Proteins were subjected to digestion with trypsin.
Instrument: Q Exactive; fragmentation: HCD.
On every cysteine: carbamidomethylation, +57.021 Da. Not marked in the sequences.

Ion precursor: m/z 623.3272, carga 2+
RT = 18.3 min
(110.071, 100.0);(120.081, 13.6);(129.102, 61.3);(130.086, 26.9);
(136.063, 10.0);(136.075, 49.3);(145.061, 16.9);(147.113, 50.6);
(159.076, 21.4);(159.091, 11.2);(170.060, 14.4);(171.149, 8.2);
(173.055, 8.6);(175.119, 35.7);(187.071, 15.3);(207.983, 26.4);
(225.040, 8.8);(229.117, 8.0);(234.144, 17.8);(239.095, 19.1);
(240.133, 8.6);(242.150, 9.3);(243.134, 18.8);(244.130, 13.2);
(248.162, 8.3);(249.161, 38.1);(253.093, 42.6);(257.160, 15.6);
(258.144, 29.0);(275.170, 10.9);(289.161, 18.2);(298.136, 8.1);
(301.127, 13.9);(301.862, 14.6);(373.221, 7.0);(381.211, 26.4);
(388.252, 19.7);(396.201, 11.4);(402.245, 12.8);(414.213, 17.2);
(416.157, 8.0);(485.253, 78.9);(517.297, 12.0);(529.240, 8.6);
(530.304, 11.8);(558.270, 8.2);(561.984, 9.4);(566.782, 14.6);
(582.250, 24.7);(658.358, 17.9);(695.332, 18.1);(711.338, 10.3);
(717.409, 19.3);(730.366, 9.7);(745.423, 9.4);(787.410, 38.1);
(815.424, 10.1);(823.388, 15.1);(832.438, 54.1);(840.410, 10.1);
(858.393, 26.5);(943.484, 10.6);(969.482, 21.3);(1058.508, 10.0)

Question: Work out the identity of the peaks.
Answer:
imm(H) 110.071
y8++ 485.253
y1-H2O+ 129.102
y7+ 832.438
y1+ 147.113
imm(Y) 136.075
internal HD 253.093
a2+ 249.161
y2-NH3+ 258.144
y1-NH3+ 130.086
b7+ 858.393
y8+ 969.482
y3+ 388.252
y6+ 717.409
internal EL 243.134
b3+ 414.213
y2-H2O+ 257.160
y9++ 566.782
internal YH 301.127
y4+ 517.297
b3-H2O+ 396.201
y2+ 275.170
b6-H2O+ 711.338
y7-NH3+ 815.424
internal LQ 242.150
b4+ 529.240
y9-NH3++ 558.270
internal VE 229.117
internal YHD 416.157

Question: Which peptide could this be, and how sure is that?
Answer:
* LYHDTVELQK (confident)

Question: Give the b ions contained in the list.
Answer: b3, b4 and b7.